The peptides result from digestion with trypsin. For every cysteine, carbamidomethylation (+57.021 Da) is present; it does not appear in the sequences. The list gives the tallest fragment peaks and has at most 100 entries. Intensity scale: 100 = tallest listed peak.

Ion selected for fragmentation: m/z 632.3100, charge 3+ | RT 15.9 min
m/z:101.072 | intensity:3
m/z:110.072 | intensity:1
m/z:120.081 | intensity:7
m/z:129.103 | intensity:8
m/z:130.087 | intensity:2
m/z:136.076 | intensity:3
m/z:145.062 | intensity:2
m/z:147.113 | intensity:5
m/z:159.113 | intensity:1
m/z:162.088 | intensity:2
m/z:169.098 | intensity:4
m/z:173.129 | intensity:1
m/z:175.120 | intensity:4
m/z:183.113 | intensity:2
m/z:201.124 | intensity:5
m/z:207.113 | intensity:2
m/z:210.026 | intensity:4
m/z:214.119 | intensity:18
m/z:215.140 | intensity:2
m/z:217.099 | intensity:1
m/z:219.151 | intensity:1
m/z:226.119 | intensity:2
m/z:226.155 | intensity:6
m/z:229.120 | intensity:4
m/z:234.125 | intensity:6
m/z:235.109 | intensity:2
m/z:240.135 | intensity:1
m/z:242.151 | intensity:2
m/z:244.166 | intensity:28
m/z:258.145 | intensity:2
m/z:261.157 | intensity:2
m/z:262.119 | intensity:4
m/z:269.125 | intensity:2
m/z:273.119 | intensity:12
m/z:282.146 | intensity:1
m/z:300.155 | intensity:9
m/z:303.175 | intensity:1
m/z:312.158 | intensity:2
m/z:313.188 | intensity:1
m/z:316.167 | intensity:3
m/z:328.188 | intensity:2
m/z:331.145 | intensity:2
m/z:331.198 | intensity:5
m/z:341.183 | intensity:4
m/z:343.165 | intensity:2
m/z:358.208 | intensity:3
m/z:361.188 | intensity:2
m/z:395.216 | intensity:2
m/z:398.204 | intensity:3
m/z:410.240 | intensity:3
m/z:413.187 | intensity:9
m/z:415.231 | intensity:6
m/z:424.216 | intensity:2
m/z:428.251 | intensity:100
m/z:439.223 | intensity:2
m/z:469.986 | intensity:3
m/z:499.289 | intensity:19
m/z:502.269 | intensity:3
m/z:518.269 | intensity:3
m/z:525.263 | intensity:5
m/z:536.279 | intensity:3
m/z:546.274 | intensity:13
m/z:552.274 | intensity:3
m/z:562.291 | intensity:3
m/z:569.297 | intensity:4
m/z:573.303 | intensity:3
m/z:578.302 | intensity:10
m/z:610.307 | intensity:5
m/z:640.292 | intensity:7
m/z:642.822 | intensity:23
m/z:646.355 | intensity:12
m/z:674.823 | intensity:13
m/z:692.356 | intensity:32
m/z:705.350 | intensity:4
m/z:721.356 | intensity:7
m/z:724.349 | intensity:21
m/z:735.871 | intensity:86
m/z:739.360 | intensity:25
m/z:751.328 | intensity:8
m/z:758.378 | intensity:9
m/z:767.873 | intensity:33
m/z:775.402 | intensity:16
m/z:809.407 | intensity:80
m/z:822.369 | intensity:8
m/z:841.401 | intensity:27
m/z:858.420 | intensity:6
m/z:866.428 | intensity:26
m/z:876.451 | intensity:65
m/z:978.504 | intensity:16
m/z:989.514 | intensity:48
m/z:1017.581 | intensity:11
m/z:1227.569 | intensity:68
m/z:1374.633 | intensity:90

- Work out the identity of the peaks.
  147.11,y1 +K
244.17,y2 +P
358.21,y3 +N
415.23,y4 +G
546.27,y5 +M
610.31,y10++
674.82,y11++ +E
767.87,y13++ +SV
841.40,y14++ +F
214.12,b2 +VN
361.19,b3 +F
129.10,y1-H2O
130.09,y1-NH3
226.16,y2-H2O
341.18,y3-NH3
398.20,y4-NH3
578.30,y10-CH4SO++
642.82,y11-CH4SO++
735.87,y13-CH4SO++
809.41,y14-CH4SO++
101.07,imm(Q)
120.08,imm(F)

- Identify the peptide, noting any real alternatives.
  VNFSVEQM(+15.99)REIMGNPK
Match confidence: 0.95

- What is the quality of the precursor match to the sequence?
  Using the theoretical m/z of 632.3098, one obtains an error of +0.2 ppm.

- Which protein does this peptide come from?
  Elongation factor 2, putative (BN1205_043820, B6KID3, Toxoplasma gondii), residues 2 to 17.